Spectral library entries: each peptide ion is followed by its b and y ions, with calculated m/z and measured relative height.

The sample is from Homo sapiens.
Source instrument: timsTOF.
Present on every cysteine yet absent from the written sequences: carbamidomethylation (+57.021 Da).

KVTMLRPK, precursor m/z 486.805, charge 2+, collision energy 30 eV
<pre>
844.507 / 95 = y7
745.439 / 60 = y6
644.391 / 98 = y5
513.351 / 100 = y4
400.267 / 89 = y3
329.218 / 69 = b3
</pre>

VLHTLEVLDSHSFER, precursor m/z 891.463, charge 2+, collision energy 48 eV
<pre>
1432.707 / 36 = y12
1331.659 / 41 = y11
1218.575 / 24 = y10
1107.604 / 7 = b10
1089.532 / 70 = y9
990.464 / 26 = y8
905.545 / 25 = b8
877.380 / 48 = y7
792.461 / 38 = b7
762.353 / 100 = y6
693.393 / 48 = b6
675.321 / 62 = y5
564.350 / 31 = b5
451.266 / 62 = b4
350.219 / 48 = b3
</pre>

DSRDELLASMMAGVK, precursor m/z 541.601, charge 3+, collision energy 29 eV
<pre>
1118.515 / 21 = b10
987.474 / 20 = b9
907.474 / 34 = y9
900.442 / 28 = b8
829.405 / 31 = b7
794.390 / 31 = y8
723.353 / 49 = y7
716.321 / 78 = b6
636.321 / 34 = y6
603.237 / 100 = b5
505.280 / 39 = y5
474.194 / 38 = b4
374.240 / 30 = y4
362.180 / 59 = y7^2
359.167 / 44 = b3
358.664 / 91 = b6^2
303.203 / 38 = y3
246.181 / 48 = y2
</pre>

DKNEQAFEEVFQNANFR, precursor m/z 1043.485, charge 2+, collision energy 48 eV
<pre>
1253.591 / 23 = y10
1124.548 / 36 = y9
1091.464 / 27 = b9
995.506 / 27 = y8
962.421 / 62 = b8
896.437 / 39 = y7
833.379 / 23 = b7
749.369 / 100 = y6
686.310 / 95 = b6
621.310 / 20 = y5
615.273 / 86 = b5
507.267 / 52 = y4
487.215 / 62 = b4
436.230 / 78 = y3
322.187 / 72 = y2
</pre>

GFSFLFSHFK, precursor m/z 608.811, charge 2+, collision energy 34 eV
<pre>
1012.525 / 42 = y8
925.493 / 22 = y7
778.425 / 50 = y6
665.341 / 54 = y5
518.272 / 36 = y4
431.240 / 42 = y3
294.181 / 56 = y2
292.129 / 100 = b3
205.097 / 76 = b2
</pre>

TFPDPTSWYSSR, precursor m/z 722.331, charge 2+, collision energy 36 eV
<pre>
1195.538 / 59 = y10
1098.485 / 30 = y9
983.458 / 67 = y8
785.358 / 100 = y6
698.326 / 68 = y5
659.304 / 47 = b6
512.246 / 65 = y4
</pre>

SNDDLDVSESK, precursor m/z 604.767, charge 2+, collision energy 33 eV
<pre>
1007.453 / 29 = y9
892.426 / 23 = y8
777.399 / 22 = y7
759.316 / 42 = b7
664.315 / 94 = y6
660.247 / 41 = b6
549.288 / 37 = y5
450.219 / 100 = y4
432.136 / 24 = b4
363.187 / 48 = y3
317.109 / 55 = b3
234.145 / 45 = y2
</pre>

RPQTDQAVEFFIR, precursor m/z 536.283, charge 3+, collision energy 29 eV
<pre>
1172.569 / 10 = b10
1025.501 / 28 = b9
896.458 / 18 = b8
881.488 / 29 = y7
810.451 / 31 = y6
797.390 / 51 = b7
726.353 / 59 = b6
711.382 / 99 = y5
598.294 / 57 = b5
586.788 / 32 = b10^2
582.340 / 100 = y4
562.790 / 37 = y9^2
483.267 / 29 = b4
435.271 / 23 = y3
399.199 / 48 = b7^2
382.220 / 59 = b3
363.680 / 50 = b6^2
299.651 / 31 = b5^2
288.203 / 33 = y2
254.161 / 20 = b2
</pre>

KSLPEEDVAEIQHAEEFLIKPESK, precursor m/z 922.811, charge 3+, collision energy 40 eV
<pre>
1339.674 / 28 = b12
1267.145 / 19 = b22^2
1219.608 / 47 = y21^2
1154.097 / 100 = b20^2
1090.614 / 63 = y9
1033.507 / 37 = b18^2
984.525 / 21 = y17^2
903.431 / 64 = b16^2
899.473 / 51 = y15^2
838.910 / 86 = b15^2
814.503 / 45 = y7
774.389 / 48 = b14^2
738.870 / 69 = b13^2
555.314 / 51 = b5
460.240 / 76 = y4
</pre>

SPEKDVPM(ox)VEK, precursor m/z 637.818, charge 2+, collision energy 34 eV
<pre>
1128.524 / 6 = b10
999.482 / 15 = b9
900.413 / 5 = b8
833.407 / 6 = y7
718.380 / 6 = y6
656.325 / 51 = b6
619.312 / 16 = y5
557.257 / 100 = b5
442.230 / 10 = b4
276.155 / 39 = y2
</pre>

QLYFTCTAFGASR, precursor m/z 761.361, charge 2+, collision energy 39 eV
<pre>
1280.573 / 44 = y11
1260.572 / 65 = b11
1189.535 / 29 = b10
1117.510 / 86 = y10
970.441 / 27 = y9
869.393 / 88 = y8
709.363 / 69 = y7
608.315 / 100 = y6
552.282 / 85 = b4
537.278 / 83 = y5
405.213 / 71 = b3
390.210 / 72 = y4
262.151 / 88 = y2
</pre>

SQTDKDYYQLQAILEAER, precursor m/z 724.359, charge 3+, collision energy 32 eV
<pre>
1441.659 / 11 = b12
1242.564 / 26 = b10
1170.648 / 14 = y10
1129.480 / 33 = b9
1042.589 / 28 = y9
1001.421 / 36 = b8
929.505 / 50 = y8
838.358 / 38 = b7
834.417 / 6 = b14^2
801.446 / 74 = y7
730.409 / 49 = y6
721.333 / 57 = b12^2
685.815 / 50 = b11^2
675.294 / 81 = b6
621.786 / 100 = b10^2
617.325 / 29 = y5
565.243 / 92 = b9^2
560.267 / 34 = b5
504.241 / 51 = y4
375.199 / 13 = y3
317.146 / 40 = b3
</pre>

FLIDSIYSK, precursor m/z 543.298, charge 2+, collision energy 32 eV
<pre>
938.519 / 52 = y8
852.450 / 9 = b7
825.435 / 100 = y7
712.351 / 50 = y6
597.324 / 52 = y5
510.292 / 72 = y4
397.208 / 83 = y3
374.244 / 58 = b3
</pre>